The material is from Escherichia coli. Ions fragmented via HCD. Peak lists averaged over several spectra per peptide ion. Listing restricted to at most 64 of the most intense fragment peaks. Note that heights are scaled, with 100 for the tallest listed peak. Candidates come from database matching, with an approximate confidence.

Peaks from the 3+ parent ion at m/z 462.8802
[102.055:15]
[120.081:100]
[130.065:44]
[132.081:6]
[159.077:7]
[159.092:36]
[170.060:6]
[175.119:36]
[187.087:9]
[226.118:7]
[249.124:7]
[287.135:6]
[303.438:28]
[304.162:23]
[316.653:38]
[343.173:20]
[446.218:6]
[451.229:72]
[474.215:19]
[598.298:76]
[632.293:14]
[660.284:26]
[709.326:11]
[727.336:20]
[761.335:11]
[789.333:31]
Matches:
#1 GERMWEFFER (confidence 99%)
Chemical formula: C63H87N17O17S
Monoisotopic mass: 1385.6187 Da
Matched intensity: 79%
Bond coverage: 7 of 9
Taxon: Escherichia coli
Stretches of unproven order: G1-R3
Explained peaks: 175.12 [y1 +R], 304.16 [y2 +E], 451.23 [y3 +F], 226.12 [y3^2+], 598.30 [y4 +F], 727.34 [y5 +E], 343.17 [b3 +GER], 474.22 [b4 +M], 660.28 [b5 +W], 789.33 [b6 +E], 287.14 [y2-17], 709.33 [y5-18], 159.08 [a2], 446.22 [a4], 632.29 [a5], 761.34 [a6], 102.06 [Imm-E], 120.08 [Imm-F], 159.09 [Imm-W]